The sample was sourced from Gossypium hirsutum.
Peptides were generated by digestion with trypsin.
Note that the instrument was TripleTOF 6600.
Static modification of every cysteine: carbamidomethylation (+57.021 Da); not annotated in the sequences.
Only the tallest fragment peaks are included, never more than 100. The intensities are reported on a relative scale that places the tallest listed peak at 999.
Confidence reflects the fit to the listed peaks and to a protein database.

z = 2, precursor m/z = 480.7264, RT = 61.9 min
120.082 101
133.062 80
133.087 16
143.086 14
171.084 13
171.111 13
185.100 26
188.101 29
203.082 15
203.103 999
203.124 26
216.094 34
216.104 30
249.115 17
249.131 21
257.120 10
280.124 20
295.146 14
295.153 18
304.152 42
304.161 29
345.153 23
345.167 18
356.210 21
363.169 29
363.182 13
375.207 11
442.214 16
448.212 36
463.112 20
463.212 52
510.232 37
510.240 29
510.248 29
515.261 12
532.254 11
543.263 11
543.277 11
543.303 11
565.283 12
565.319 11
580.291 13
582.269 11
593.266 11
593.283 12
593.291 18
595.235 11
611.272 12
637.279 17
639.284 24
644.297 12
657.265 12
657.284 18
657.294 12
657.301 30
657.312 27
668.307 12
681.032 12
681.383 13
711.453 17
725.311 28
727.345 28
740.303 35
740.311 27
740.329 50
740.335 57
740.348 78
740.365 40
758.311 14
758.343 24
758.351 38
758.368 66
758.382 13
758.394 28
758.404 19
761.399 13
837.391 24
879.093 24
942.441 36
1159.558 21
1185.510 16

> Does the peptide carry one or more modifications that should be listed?
No modifications to list.

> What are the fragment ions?
y2: 203.103
y3: 304.152
b2: 216.094
b3: 363.169
b4: 510.232
b5: 657.301
b6: 758.351
y6-H2O: 727.345
b3-H2O: 345.153
b5-H2O: 639.284
b6-H2O: 740.335
b7-H2O: 837.391
a2: 188.101
internal FF: 295.146
internal FFF: 442.214
internal TFFF: 543.263
immonium F: 120.082

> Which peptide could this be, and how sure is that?
NTFFFTPS [good, 90%]

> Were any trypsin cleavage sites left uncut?
There are none.